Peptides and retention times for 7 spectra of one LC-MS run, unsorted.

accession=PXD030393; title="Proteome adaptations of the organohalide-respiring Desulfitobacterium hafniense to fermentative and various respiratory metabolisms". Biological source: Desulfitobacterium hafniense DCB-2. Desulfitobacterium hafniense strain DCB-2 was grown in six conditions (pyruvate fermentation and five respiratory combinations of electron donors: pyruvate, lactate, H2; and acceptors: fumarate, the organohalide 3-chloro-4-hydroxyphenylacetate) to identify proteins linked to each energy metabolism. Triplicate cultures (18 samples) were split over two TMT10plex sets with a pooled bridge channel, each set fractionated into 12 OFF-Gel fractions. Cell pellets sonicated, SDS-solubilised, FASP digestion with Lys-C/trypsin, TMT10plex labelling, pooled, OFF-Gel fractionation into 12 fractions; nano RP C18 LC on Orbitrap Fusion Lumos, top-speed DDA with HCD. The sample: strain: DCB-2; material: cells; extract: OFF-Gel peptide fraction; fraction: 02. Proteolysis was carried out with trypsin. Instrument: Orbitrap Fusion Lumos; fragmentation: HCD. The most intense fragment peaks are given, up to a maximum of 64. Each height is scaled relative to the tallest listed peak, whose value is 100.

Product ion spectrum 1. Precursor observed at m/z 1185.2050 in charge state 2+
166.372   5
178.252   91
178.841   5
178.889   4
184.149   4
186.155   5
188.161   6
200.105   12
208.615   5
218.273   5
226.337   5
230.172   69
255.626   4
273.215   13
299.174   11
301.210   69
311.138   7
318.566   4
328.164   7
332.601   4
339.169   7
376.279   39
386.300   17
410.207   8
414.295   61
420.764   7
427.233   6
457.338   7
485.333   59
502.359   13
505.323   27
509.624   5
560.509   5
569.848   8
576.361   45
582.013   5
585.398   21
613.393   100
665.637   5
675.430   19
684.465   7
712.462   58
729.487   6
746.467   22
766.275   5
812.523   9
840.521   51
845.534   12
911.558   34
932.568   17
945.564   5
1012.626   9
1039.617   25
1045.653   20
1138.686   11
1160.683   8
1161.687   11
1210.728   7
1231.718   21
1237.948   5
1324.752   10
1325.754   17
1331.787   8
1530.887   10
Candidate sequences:
  [+229.1629]-AIAQVQAQVADLSVAVAEK[+229.1629] 99%
Peak labels: 376.28 y1 | 505.32 y2 | 576.36 y3 | 675.43 y4 | 746.47 y5 | 845.53 y6 | 932.57 y7 | 1045.65 y8 | 1160.68 y9 | 1231.72 y10 | 301.21 b1 | 414.30 b2 | 485.33 b3 | 613.39 b4 | 712.46 b5 | 840.52 b6 | 911.56 b7 | 1039.62 b8 | 1138.69 b9 | 1324.75 b11 | 273.22 a1 | 386.30 a2 | 457.34 a3 | 585.40 a4 | 684.47 a5 | 812.52 a6 | 200.11 int. AQ | 299.17 int. AQV | 328.16 int. QAQ | 427.23 int. AQVQ | 230.17 whole tag | 1161.69 y9 isotope | 1325.75 b11 isotope
tR = 115.6 min

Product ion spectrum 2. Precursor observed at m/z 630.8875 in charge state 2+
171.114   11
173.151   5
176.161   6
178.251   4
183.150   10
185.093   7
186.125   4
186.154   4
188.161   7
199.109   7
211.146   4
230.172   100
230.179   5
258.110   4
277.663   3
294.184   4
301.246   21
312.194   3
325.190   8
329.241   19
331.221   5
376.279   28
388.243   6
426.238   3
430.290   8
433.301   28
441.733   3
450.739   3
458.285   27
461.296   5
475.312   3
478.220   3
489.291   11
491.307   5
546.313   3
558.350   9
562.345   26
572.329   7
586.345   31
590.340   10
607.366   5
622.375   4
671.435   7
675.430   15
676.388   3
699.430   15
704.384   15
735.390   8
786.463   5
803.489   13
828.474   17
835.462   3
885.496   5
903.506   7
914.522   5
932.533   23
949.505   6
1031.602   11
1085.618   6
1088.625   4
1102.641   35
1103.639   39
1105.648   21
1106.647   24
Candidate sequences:
  [+229.1629]-VEQIEGK[+229.1629] 99%
Peak labels: 376.28 y1 | 433.30 y2 | 562.35 y3 | 675.43 y4 | 803.49 y5 | 932.53 y6 | 329.24 b1 | 458.29 b2 | 586.35 b3 | 699.43 b4 | 828.47 b5 | 885.50 b6 | 786.46 y5-NH3 | 914.52 y6-H2O | 301.25 a1 | 430.29 a2 | 558.35 a3 | 671.44 a4 | 622.38 p-NH3++ | 230.17 whole tag
tR = 68.5 min

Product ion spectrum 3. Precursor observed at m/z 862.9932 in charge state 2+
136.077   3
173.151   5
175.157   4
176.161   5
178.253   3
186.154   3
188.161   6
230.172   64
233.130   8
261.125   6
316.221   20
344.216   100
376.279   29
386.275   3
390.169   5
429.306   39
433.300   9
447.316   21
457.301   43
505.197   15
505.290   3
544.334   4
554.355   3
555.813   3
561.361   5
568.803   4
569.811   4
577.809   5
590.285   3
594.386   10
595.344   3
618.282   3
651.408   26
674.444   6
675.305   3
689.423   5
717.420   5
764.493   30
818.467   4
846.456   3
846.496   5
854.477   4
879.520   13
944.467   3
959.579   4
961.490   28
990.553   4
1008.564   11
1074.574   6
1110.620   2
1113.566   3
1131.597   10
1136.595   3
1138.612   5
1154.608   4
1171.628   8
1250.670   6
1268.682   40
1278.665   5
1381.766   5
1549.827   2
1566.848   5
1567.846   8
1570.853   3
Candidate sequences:
  [+229.1629]-NLPYEDLGFAK[+229.1629] 99%
Peak labels: 376.28 y1 | 447.32 y2 | 594.39 y3 | 651.41 y4 | 764.49 y5 | 879.52 y6 | 1008.56 y7 | 1171.63 y8 | 1268.68 y9 | 1381.77 y10 | 344.22 b1 | 457.30 b2 | 554.36 b3 | 717.42 b4 | 846.46 b5 | 961.49 b6 | 1074.57 b7 | 1131.60 b8 | 1278.67 b9 | 990.55 y7-H2O | 1154.61 y8-NH3 | 577.81 y8-NH3++ | 1250.67 y9-H2O | 944.47 b6-NH3 | 316.22 a1 | 429.31 a2 | 689.42 a4 | 818.47 a5 | 854.48 p-NH3++ | 233.13 int. PY-CO | 261.13 int. PY | 390.17 int. PYE | 505.20 int. PYED | 618.28 int. PYEDL | 675.31 int. PYEDLG | 136.08 imm. Y | 230.17 whole tag
tR = 99.8 min

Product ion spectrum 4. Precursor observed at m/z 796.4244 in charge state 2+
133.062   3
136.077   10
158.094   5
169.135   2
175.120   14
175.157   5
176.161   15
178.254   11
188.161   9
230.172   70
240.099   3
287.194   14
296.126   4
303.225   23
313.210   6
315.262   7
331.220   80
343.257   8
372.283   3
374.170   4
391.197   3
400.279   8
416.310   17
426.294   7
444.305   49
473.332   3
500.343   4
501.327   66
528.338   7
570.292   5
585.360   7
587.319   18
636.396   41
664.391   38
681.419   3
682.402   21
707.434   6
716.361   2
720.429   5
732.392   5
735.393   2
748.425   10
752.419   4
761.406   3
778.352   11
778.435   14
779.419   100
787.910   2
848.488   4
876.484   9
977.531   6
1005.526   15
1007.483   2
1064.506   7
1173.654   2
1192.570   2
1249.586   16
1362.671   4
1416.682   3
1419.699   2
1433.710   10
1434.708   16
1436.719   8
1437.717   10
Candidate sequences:
  [+229.1629]-LGQGYQEPVSER 99%
Peak labels: 175.12 y1 | 391.20 y3 | 587.32 y5 | 716.36 y6 | 1007.48 y8 | 1064.51 y9 | 1192.57 y10 | 1249.59 y11 | 343.26 b1 | 400.28 b2 | 528.34 b3 | 585.36 b4 | 748.43 b5 | 876.48 b6 | 1005.53 b7 | 158.09 y1-NH3 | 374.17 y3-NH3 | 570.29 y5-NH3 | 315.26 a1 | 372.28 a2 | 500.34 a3 | 720.43 a5 | 848.49 a6 | 977.53 a7 | 787.91 p-NH3++ | 136.08 imm. Y | 230.17 whole tag
tR = 66.8 min

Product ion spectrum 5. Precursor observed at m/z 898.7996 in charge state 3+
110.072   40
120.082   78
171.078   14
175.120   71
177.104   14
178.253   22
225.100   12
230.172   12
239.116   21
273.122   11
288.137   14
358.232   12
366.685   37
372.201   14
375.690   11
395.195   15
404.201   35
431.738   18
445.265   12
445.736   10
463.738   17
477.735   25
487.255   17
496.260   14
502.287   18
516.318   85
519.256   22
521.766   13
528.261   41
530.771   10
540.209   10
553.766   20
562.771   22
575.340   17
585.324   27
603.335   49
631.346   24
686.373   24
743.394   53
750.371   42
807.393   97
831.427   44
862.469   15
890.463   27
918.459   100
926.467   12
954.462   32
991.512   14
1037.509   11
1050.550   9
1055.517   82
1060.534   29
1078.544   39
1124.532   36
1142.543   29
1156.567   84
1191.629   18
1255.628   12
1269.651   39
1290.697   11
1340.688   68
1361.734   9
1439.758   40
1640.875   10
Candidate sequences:
  [+229.1629]-GASGTM[+15.9949]GFTSIVALTHSAEDLLDR 99%
Peak labels: 175.12 y1 | 516.32 y4 | 631.35 y5 | 831.43 y7 | 918.46 y8 | 528.26 y9++ | 1156.57 y10 | 1269.65 y11 | 1340.69 y12 | 1439.76 y13 | 358.23 b2 | 445.27 b3 | 502.29 b4 | 603.34 b5 | 750.37 b6 | 807.39 b7 | 954.46 b8 | 1055.52 b9 | 1142.54 b10 | 1255.63 b11 | 273.12 y2-NH3 | 519.26 y9-H2O++ | 585.32 b5-H2O | 686.37 b6-CH4SO | 743.39 b7-CH4SO | 890.46 b8-CH4SO | 991.51 b9-CH4SO | 1037.51 b9-H2O | 1078.54 b10-CH4SO | 1124.53 b10-H2O | 1191.63 b11-CH4SO | 1290.70 b12-CH4SO | 1361.73 b13-CH4SO | 575.34 a5 | 926.47 a8 | 225.10 int. HS | 239.12 int. TH | 110.07 imm. H | 120.08 imm. F | 230.17 whole tag
tR = 118.4 min

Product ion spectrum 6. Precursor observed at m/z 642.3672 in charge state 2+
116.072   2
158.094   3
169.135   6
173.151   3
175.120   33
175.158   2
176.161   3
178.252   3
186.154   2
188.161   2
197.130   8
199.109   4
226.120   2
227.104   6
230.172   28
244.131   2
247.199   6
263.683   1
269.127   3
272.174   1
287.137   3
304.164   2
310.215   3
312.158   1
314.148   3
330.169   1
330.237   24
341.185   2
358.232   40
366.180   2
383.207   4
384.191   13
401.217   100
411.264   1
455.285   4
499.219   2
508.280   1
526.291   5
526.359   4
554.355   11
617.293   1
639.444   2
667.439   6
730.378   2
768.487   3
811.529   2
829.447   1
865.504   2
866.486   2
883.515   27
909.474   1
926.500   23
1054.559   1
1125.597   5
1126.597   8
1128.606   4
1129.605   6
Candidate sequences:
  [+229.1629]-QPVITDPER 99%
Peak labels: 175.12 y1 | 304.16 y2 | 401.22 y3 | 617.29 y5 | 730.38 y6 | 829.45 y7 | 926.50 y8 | 358.23 b1 | 455.29 b2 | 554.36 b3 | 667.44 b4 | 768.49 b5 | 883.52 b6 | 158.09 y1-NH3 | 287.14 y2-NH3 | 383.21 y3-H2O | 384.19 y3-NH3 | 499.22 y4-NH3 | 909.47 y8-NH3 | 865.50 b6-H2O | 866.49 b6-NH3 | 330.24 a1 | 526.36 a3 | 639.44 a4 | 169.14 int. PV-CO | 197.13 int. PV | 199.11 int. PE-CO | 227.10 int. PE | 310.22 int. PVI | 312.16 int. ITD-H2O | 330.17 int. ITD | 411.26 int. PVIT | 526.29 int. PVITD | 230.17 whole tag
tR = 63.4 min

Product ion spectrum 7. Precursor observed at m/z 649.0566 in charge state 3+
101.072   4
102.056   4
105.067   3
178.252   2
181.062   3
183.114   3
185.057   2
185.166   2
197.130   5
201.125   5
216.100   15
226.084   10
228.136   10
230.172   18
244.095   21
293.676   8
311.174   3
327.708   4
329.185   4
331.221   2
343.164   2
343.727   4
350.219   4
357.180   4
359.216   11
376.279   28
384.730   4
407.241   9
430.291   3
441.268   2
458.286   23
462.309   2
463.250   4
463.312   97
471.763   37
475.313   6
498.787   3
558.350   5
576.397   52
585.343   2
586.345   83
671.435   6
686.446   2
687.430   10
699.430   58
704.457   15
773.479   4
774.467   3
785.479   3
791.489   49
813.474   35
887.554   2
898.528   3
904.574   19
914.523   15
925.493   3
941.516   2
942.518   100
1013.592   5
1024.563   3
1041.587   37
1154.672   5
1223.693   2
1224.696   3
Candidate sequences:
  [+229.1629]-EVQINEVISQLSK[+229.1629] 99%
Peak labels: 376.28 y1 | 463.31 y2 | 576.40 y3 | 704.46 y4 | 791.49 y5 | 904.57 y6 | 359.22 b1 | 458.29 b2 | 586.35 b3 | 699.43 b4 | 813.47 b5 | 942.52 b6 | 1041.59 b7 | 1154.67 b8 | 686.45 y4-H2O | 687.43 y4-NH3 | 343.73 y4-H2O++ | 773.48 y5-H2O | 774.47 y5-NH3 | 887.55 y6-NH3 | 925.49 b6-NH3 | 1024.56 b7-NH3 | 1223.69 b9-H2O | 331.22 a1 | 430.29 a2 | 558.35 a3 | 671.44 a4 | 785.48 a5 | 914.52 a6 | 1013.59 a7 | 183.11 int. IS-H2O | 201.13 int. IS | 216.10 int. SQ | 226.08 int. NE-H2O | 228.14 int. VQ | 244.10 int. NE | 311.17 int. ISQ-H2O | 329.19 int. ISQ | 343.16 int. NEV | 357.18 int. INE | 101.07 imm. Q | 102.06 imm. E | 230.17 whole tag | 1224.70 b9-H2O isotope
tR = 109.4 min